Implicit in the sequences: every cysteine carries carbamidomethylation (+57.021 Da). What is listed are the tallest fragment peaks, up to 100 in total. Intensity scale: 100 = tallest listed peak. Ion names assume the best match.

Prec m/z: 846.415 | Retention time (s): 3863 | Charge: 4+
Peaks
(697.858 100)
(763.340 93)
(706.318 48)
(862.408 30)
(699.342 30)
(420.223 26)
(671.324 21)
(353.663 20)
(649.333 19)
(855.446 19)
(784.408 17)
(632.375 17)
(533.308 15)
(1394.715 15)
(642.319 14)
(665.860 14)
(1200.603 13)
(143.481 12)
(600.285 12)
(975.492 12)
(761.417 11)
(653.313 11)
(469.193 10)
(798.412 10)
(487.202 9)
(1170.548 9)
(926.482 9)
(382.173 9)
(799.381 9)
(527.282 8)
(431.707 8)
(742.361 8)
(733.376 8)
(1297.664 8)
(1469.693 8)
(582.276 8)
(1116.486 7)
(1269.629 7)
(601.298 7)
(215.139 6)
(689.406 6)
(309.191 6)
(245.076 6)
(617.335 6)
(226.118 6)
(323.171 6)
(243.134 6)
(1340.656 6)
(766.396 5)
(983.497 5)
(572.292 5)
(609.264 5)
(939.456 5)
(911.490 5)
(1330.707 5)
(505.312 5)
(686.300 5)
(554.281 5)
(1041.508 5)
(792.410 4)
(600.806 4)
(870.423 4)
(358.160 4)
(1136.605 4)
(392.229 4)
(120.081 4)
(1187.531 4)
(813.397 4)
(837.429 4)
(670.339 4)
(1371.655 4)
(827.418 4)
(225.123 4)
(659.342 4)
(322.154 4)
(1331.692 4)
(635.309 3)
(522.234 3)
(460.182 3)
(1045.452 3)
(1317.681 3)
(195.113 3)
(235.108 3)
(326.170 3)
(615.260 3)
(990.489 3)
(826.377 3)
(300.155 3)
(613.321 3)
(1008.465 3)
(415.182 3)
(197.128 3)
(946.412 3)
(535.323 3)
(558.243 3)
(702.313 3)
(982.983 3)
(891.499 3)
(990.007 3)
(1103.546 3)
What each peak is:
322.15 → y2 +M(ox)R
522.23 → y4 +AE
609.26 → y5 +S
706.32 → y6 +P
353.66 → y6^2
763.34 → y7 +G
382.17 → y7^2
862.41 → y8 +V
431.71 → y8^2
975.49 → y9 +L
1103.55 → y10 +Q
1200.60 → y11 +P
600.81 → y11^2
1297.66 → y12 +P
649.33 → y12^2
1394.72 → y13 +P
697.86 → y13^2
733.38 → y14^2 +A
827.42 → y16^2 +TS
243.13 → b2 +EL
487.20 → b4 +ED
600.29 → b5 +I
671.32 → b6 +A
784.41 → b7 +L
855.45 → b8 +A
926.48 → b9 +A
1041.51 → b10 +D
1170.55 → b11 +E
1269.63 → b12 +V
1340.66 → b13 +A
1469.69 → b14 +E
642.32 → y6-CH4SO
699.34 → y7-CH4SO
798.41 → y8-CH4SO
911.49 → y9-CH4SO
1136.61 → y11-CH4SO
617.34 → y12-CH4SO^2
1330.71 → y13-CH4SO
665.86 → y13-CH4SO^2
225.12 → b2-H2O
469.19 → b4-H2O
582.28 → b5-H2O
653.31 → b6-H2O
766.40 → b7-H2O
837.43 → b8-H2O
215.14 → a2
572.29 → a5
195.11 → int PP
226.12 → int PQ
245.08 → int ED
300.16 → int DIA
323.17 → int PPQ
358.16 → int LED
415.18 → int ADEV
420.22 → int PPPQ
533.31 → int PPPQL
535.32 → int PPQLV
632.38 → int PPPQLV
Likeliest peptide: ELEDIALAADEVAELM(ox)TSAPPPQLVGPSAEM(ox)R
Certainty: very strong
PTMs: oxidation on M16 and oxidation on M31
Elemental formula: C144H236N36O53S2
From protein: Condensin complex subunit dpy-26 (dpy-26, G5EGE9)
Residues: 710-741
Residues whose order the peaks leave open: E1-L2, E3-D4, L15-M16, T17-S18, A29-E30, M31-R32

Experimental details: The origin of the sample is Caenorhabditis elegans. The sample: treatment: BS3 cross-linking; dose: 0.5 mM BS3; extract: in-gel trypsin digest of cross-linked bands. Digest: trypsin. The experiment used Orbitrap Ascend as its mass spectrometer.